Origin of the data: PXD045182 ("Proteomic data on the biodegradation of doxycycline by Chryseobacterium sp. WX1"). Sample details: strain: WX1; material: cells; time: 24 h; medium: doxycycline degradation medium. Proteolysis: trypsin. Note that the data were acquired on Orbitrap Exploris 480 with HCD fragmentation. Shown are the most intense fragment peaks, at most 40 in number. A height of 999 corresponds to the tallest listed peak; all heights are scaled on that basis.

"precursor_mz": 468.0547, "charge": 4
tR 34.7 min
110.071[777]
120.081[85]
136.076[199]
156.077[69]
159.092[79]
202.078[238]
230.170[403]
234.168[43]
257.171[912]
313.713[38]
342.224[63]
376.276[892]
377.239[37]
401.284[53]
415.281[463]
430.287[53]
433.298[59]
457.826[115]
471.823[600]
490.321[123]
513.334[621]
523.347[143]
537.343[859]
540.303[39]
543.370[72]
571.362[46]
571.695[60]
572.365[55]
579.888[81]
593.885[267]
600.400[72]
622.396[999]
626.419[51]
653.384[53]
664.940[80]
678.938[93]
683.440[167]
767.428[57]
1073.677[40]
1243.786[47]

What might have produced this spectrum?
[TMT6plex]-LK[TMT6plex]EIMIGIHK[TMT6plex] [0.99]

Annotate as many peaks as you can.
  110.071 imm. H
  230.170 tag ion
  257.171 y2++
  313.713 y3++
  342.224 y4++
  376.276 y1
  415.281 b3++
  471.823 b4++
  513.334 y2
  537.343 b5++
  593.885 b6++
  622.396 b7++
  626.419 y3
  678.938 b8++
  683.440 y4
  1073.677 b5
  1243.786 b7

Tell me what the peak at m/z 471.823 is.
That peak, m/z 471.823, is b4++: the first 4 residues (LKEI), charge 2+.

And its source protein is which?
Glutamate dehydrogenase (EG352_15625, A0A1Z3W798, Chryseobacterium indologenes), residues 406 to 415; the same sequence is also encoded elsewhere (other genes: 3).

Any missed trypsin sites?
1 missed: after K2.